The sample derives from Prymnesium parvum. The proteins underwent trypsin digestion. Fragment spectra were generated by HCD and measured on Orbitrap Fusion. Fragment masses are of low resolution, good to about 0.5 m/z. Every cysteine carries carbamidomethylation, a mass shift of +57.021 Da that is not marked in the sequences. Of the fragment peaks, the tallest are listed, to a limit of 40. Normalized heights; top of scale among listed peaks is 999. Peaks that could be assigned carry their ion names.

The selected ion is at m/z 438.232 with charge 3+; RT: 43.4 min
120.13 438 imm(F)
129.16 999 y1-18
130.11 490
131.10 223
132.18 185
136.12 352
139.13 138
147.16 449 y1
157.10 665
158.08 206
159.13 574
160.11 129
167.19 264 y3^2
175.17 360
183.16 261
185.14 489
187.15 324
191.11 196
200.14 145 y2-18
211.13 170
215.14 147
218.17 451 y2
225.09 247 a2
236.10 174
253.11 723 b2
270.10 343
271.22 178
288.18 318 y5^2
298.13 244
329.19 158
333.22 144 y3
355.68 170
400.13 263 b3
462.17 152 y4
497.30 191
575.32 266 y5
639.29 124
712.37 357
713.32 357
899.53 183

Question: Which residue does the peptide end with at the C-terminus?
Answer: Lysine, i.e. K.

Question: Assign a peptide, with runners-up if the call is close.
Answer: DHFKPILEDAK
ID confidence: almost certain, 99%
Competing matches: n/a

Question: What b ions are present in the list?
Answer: b2 and b3.